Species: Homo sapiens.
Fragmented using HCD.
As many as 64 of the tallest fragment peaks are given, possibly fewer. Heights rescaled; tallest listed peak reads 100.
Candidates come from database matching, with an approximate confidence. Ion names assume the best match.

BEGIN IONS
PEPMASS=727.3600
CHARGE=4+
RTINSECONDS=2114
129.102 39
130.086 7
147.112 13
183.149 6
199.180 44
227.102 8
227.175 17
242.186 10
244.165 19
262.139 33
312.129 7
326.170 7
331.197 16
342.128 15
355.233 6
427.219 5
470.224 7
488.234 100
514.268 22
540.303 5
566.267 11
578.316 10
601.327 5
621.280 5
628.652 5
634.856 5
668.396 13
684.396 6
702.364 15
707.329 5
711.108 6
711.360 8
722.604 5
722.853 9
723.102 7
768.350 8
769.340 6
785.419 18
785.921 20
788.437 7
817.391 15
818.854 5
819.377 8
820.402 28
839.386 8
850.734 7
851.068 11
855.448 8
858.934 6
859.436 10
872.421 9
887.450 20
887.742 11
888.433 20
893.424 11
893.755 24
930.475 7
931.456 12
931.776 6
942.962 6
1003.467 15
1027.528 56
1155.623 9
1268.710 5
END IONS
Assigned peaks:
y1 +K: 147.112
y2 +D: 262.139
y4 +PE: 488.234
y6 +TI: 702.364
y7 +D: 817.391
y8 +L: 930.475
y9 +P: 1027.528
y9^2+: 514.268
y10 +K: 1155.623
y10^2+: 578.316
y11 +I: 1268.710
y11^2+: 634.856
y12^2+ +V: 684.396
y14^2+ +DS: 785.419
y1-18: 129.102
y1-17: 130.086
y4-18: 470.224
a2: 244.165
prec-18^4+: 722.853
prec-17^4+: 723.102
internal PE: 227.102
internal IK: 242.186
internal PLD: 326.170
internal PED: 342.128
internal PLDT: 427.219
internal PLDTI: 540.303
y14^2+ isotope: 785.921
Possible peptides:
1) (+42.01)-TKMSTRNC(+57.02)QGMDSVIKPLDTIPEDK: fairly high
PTMs: acetylation on the N-terminus and carbamidomethylation on C8
Elemental formula: C120H204N34O43S3
Error: +4.3 ppm
Explained intensity: 54%
Bond coverage: 11 of 24
Protein match: Cyclin-dependent kinase 14 (CDK14, O94921)
Residues: 45-69
Precursor neutral mass: 2905.411 Da